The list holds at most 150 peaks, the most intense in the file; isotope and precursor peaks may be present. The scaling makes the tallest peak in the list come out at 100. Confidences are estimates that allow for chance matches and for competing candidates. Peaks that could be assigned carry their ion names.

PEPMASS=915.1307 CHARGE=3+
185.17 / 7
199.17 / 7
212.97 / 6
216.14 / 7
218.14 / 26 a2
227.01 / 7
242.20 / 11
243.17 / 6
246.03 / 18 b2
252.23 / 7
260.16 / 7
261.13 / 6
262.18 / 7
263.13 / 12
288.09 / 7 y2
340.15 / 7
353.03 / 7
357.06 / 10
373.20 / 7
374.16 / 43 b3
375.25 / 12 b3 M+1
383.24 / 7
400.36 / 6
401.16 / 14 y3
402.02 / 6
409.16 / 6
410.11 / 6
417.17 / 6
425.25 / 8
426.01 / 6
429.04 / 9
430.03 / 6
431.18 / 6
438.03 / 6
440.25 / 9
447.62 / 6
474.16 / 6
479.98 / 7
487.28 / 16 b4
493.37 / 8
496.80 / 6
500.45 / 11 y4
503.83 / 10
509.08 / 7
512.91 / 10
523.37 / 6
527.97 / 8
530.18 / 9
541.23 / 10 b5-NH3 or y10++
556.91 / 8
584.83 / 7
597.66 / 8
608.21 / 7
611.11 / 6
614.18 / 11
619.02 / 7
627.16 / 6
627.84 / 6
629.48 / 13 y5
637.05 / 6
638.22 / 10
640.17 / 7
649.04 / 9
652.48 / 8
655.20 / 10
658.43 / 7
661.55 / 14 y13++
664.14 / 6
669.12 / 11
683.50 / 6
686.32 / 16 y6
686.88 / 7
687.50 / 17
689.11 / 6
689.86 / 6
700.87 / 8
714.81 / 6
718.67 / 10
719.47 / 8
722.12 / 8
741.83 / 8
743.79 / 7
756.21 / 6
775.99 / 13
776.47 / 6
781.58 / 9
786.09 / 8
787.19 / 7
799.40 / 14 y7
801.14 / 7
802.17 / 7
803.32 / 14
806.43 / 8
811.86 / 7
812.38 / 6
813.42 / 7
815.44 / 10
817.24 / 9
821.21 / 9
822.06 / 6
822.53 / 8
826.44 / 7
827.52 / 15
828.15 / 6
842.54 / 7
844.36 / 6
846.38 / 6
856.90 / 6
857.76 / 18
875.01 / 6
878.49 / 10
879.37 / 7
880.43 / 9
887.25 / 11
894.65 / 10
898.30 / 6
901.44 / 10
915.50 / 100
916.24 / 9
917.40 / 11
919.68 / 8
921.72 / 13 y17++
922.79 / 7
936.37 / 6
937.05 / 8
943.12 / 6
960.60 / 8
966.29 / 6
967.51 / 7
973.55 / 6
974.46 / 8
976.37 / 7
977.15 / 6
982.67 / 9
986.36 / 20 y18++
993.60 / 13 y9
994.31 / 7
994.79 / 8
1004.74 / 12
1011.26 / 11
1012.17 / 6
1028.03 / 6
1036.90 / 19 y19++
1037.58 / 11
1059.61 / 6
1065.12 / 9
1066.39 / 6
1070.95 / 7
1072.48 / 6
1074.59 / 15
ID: NMQLANTEEYIDGALSGHLGEVLIR
ID confidence: confident
Modified residues: none | Calculated mass: 2742.3647 Da | Share of listed intensity explained: 20% | Bond coverage: 14 of 24 | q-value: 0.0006 | Protein: Small nuclear ribonucleoprotein F (Snrpf, P62307) | Position in protein: 41-65 | Protein's organism: Mus musculus | Observed mass: 2742.370 Da

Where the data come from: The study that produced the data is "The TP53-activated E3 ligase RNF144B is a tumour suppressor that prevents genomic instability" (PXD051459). Organism of origin: Mus musculus. Experimental condition: material: oncogene-expressing (E1A, HRas G12V) mouse embryonic fibroblasts; genotype: Rnf144b knockdown (shRNA); medium: DMEM with 10% FBS. Proteins were proteolysed with trypsin. The mass spectrometer used was Orbitrap Eclipse, with HCD as the fragmentation method. Fragments were measured at unit resolution, so match them within 0.5 m/z.